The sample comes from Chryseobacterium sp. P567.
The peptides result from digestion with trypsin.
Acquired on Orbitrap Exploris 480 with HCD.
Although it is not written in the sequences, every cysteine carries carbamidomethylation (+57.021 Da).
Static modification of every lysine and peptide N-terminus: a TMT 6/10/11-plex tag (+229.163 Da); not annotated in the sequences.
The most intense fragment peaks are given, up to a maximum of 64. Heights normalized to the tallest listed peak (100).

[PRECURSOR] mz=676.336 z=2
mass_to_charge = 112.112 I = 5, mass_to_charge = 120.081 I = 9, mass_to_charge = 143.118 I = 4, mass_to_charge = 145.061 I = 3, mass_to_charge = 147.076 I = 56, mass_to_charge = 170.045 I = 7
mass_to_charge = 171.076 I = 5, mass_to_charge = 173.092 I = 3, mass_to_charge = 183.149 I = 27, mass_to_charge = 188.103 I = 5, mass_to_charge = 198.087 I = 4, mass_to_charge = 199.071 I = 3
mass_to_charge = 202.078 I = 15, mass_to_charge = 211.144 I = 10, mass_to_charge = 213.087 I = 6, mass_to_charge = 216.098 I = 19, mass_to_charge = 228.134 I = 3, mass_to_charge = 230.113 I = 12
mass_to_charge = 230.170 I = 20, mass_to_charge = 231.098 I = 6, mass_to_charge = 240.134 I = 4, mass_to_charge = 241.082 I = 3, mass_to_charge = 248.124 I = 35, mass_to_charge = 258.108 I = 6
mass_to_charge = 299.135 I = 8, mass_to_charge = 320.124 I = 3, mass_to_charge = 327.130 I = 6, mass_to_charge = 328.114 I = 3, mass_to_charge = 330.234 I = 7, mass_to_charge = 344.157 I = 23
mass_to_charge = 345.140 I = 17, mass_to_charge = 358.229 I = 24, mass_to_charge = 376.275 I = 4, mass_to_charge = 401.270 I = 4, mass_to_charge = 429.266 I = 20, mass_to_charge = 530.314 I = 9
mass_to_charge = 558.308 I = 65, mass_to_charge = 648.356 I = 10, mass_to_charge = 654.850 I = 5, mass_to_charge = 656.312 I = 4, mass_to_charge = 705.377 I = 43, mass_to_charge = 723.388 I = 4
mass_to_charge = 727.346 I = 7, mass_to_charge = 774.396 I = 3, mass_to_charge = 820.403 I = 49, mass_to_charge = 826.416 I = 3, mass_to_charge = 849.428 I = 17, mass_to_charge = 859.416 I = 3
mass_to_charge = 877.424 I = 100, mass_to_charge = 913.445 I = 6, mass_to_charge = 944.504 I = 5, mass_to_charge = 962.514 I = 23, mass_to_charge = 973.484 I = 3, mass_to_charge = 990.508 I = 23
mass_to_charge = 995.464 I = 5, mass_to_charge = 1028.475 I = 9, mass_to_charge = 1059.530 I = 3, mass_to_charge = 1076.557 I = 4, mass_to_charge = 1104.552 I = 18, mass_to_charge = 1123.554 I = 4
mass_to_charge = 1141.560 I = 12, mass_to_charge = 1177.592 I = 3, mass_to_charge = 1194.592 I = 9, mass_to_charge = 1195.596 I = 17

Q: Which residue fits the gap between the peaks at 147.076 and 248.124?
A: With a residue mass of 101.048, threonine (T) matches the gap of 101.048.

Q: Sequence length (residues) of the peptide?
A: Peptide length = 10 residues.

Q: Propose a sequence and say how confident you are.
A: QAEFN[Deamidated]GINTQ (99%)

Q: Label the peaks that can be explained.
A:
  877.424 b6
  558.308 b3
  147.076 y1
  820.403 b5
  705.377 b4
  248.124 y2
  358.229 b1
  344.157 y3-H2O
  990.508 b7
  962.514 a7
  230.170 cleaved tag
  429.266 b2
  216.098 NT internal
  1104.552 b8
  849.428 a6
  345.140 y3-NH3
  230.113 y2-H2O
  120.081 Imm-F
  530.314 a3
  330.234 a1
  231.098 y2-NH3
  188.103 NT-CO internal
  198.087 NT-H2O internal
  1076.557 a8
  401.270 a2
  859.416 b6-H2O
  228.134 IN internal
  973.484 b7-NH3
  320.124 FN[Deamidated]G internal

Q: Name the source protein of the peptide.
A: Uncharacterized protein (EU348_17670, A0A411DRA5, Chryseobacterium indologenes), residues 591 to 600; number of other genes with the same peptide: 1.

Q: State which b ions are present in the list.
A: b1, b2, b3, b4, b5, b6, b7 and b8.

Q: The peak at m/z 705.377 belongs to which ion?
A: The peak at m/z 705.377 belongs to b4, i.e. the first 4 residues (QAEF), charge 1+.